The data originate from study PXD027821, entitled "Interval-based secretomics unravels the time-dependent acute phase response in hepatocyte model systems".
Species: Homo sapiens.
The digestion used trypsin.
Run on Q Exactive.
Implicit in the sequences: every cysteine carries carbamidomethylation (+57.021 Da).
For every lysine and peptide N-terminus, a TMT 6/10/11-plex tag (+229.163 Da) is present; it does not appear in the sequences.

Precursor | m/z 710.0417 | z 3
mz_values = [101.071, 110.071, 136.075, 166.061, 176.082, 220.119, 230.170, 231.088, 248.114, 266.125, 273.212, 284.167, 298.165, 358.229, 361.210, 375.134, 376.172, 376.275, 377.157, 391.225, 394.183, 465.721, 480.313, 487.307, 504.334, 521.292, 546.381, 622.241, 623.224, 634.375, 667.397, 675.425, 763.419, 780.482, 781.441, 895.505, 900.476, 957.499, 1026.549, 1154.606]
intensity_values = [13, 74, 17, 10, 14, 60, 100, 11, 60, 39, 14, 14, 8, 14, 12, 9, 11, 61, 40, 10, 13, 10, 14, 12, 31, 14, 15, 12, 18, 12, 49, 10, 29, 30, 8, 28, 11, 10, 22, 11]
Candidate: QYLEHGLETTPTAPWR
P(correct): 90%
Next best: nothing close
PTMs: only the fixed ones
Elemental formula: C94[13C]4H147N24[15N]O28
Theoretical neutral mass: 2127.0952 Da
Error: +3.8 ppm
Share of listed intensity explained: 31%
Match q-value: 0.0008
From protein: Serine/threonine-protein kinase SMG1 (SMG1, Q96Q15)
Residues: 1805-1820
Taxon: Homo sapiens
Stretches of unproven order: L7-R16
Identified fragments:
358.229,b1
521.292,b2
634.375,b3
763.419,b4
900.476,b5
957.499,b6
101.071,imm. Q
110.071,imm. H
136.075,imm. Y
230.170,intact tag